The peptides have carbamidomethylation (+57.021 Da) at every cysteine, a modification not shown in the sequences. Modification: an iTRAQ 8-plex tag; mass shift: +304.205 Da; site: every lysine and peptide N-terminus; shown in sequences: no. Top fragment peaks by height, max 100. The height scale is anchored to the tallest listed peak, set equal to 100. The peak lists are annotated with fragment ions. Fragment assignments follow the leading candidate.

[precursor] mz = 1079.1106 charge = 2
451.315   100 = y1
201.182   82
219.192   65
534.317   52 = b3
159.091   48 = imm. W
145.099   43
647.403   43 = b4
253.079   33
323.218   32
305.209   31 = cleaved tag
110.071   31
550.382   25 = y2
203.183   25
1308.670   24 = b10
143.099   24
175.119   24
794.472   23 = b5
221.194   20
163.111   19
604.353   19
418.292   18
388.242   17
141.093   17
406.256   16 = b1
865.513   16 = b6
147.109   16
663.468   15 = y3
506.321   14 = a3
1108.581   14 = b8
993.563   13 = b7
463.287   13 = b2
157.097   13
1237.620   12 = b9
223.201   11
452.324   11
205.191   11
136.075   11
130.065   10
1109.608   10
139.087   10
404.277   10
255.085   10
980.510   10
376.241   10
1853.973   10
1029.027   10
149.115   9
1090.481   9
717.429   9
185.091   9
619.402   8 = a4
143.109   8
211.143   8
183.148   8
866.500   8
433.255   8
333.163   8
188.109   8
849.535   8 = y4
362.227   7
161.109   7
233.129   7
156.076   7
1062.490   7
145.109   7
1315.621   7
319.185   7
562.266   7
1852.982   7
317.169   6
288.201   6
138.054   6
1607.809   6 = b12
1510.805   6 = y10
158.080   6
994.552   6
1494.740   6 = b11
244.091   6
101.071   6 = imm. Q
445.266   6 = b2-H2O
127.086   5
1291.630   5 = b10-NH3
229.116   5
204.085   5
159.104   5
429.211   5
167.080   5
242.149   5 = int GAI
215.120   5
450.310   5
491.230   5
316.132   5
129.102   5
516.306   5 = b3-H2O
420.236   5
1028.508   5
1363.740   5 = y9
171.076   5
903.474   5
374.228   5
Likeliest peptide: TGAIFAQDEAWLVK, 0.99
Modified residues: only the fixed ones; Elemental formula: C86[13C]14H157N23[15N]2O27; Theoretical neutral mass: 2156.2091 Da; Cleavages seen: 13 of 13; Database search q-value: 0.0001; Measured neutral mass: 2156.207 Da; Order not fixed by the main ion series: none

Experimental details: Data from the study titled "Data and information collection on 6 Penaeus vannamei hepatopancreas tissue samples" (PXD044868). Species sampled: Penaeus vannamei. Sample conditions: material: hepatopancreas; treatment: white spot syndrome virus infection; time: 12 h post infection. Proteolysis: trypsin. The instrument was Q Exactive HF.